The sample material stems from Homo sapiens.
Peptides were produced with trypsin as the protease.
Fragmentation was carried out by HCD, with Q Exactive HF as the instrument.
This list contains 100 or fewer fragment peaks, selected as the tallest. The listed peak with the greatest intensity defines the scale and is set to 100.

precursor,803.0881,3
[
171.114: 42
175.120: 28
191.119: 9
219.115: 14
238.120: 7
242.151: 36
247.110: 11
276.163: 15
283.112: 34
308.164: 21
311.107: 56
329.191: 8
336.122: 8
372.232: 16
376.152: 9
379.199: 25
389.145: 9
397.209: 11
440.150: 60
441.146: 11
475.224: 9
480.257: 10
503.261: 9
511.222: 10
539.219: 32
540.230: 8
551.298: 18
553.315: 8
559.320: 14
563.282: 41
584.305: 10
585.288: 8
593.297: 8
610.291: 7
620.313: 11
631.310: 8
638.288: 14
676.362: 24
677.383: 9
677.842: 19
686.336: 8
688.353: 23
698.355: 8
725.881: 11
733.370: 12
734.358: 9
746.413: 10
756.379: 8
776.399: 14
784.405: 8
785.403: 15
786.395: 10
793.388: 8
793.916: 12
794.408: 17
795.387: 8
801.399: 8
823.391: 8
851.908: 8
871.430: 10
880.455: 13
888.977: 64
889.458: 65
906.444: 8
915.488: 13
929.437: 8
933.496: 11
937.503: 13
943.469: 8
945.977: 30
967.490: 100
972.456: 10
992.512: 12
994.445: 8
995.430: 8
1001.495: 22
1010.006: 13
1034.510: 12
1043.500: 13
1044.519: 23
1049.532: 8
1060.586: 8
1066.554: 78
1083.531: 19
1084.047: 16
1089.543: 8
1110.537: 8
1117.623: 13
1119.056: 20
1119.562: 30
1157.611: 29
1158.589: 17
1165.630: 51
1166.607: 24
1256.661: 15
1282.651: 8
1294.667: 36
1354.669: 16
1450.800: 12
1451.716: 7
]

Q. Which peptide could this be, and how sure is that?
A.
1. AVAFQNPQTH[Carbamidomethyl]VIENLHAAAYR (prob. 90%)

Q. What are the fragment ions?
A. {"888.977": "y_15++", "171.114": "b_2", "242.151": "b_3", "1119.562": "y_19++ isotope", "945.977": "y_16++", "1157.611": "y_10", "175.120": "y_1", "688.353": "y_6", "1044.519": "y_9", "1001.495": "y_17-NH3++", "1119.056": "y_19++", "1083.531": "y_18++", "551.298": "y_5", "1256.661": "y_11", "776.399": "y_13++", "880.455": "y_15-NH3++", "1010.006": "y_17++", "915.488": "y_8", "725.881": "y_12++", "620.313": "int PQTH[Carbamidomethyl]V", "480.257": "y_4", "795.387": "b_14-NH3++", "631.310": "b_6", "784.405": "y_7-NH3", "1110.537": "y_19-NH3++"}

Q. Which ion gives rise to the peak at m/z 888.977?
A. The ion y_15++ gives the peak at m/z 888.977; it corresponds to the last 15 residues (PQTHVIENLHAAAYR), charge 2+.

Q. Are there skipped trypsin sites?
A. No missed sites.

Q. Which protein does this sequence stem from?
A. Cytochrome b-c1 complex subunit 2, mitochondrial (UQCRC2, P22695), residues 163 to 183.

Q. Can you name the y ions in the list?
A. y1, y4, y5, y6, y8, y9, y10, y11, y12, y13, y15, y16, y17, y18 and y19.